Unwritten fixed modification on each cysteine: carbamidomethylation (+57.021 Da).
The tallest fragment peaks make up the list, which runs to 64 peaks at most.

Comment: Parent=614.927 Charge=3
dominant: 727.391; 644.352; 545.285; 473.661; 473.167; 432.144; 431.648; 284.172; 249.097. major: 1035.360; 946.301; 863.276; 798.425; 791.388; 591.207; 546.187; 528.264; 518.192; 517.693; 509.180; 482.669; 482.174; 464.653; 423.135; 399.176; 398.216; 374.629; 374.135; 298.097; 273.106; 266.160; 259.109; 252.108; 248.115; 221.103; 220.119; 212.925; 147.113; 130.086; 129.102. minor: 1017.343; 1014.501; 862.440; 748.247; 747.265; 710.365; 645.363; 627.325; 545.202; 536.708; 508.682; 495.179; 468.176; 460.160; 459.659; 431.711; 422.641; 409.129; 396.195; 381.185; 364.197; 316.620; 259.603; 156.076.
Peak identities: 147.113 = y1 +K; 284.172 = y2 +H; 398.216 = y3 +N; 545.285 = y4 +F; 644.352 = y5 +V; 791.388 = y6 +M(+15.99); 396.195 = y6 2+; 862.440 = y7 +A; 431.711 = y7 2+; 129.102 = y1-H2O; 130.086 = y1-NH3; 266.160 = y2-H2O; 381.185 = y3-NH3; 528.264 = y4-NH3; 627.325 = y5-NH3; 727.391 = y6-CH4SO; 364.197 = y6-CH4SO 2+; 798.425 = y7-CH4SO; 1014.501 = y9-CH4SO; 248.115 = b2-H2O; 249.097 = b2-NH3; 409.129 = b3-NH3; 545.202 = b4-H2O; 546.187 = b4-NH3; 273.106 = b4-H2O 2+; 316.620 = b5-H2O 2+; 747.265 = b6-H2O; 748.247 = b6-NH3; 374.135 = b6-H2O 2+; 374.629 = b6-NH3 2+; 863.276 = b7-NH3; 431.648 = b7-H2O 2+; 432.144 = b7-NH3 2+; 482.174 = b8-H2O 2+; 482.669 = b8-NH3 2+; 1035.360 = b9-NH3; 517.693 = b9-H2O 2+; 518.192 = b9-NH3 2+; 591.207 = b10-H2O 2+; 252.108 = int(NH); 298.097 = int(HC); 399.176 = int(FNH)
Sequences that fit: {"QHCHSDDTAM(+15.99)VFNHK": "99%"}
PTMs: oxidation on M10 | Monoisotopic mass: 1841.7574 Da | Share of listed intensity explained: 70% | Bonds covered: 7 of 14 | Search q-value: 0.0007 | Protein's organism: Dreissena polymorpha | Measured neutral mass: 1841.759 Da | Residues whose order the peaks leave open: Q1-T8

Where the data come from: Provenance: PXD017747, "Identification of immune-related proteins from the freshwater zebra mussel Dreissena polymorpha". Origin (species): Dreissena polymorpha. Protein digestion was performed with trypsin. Mass spectrometer used: Q Exactive HF.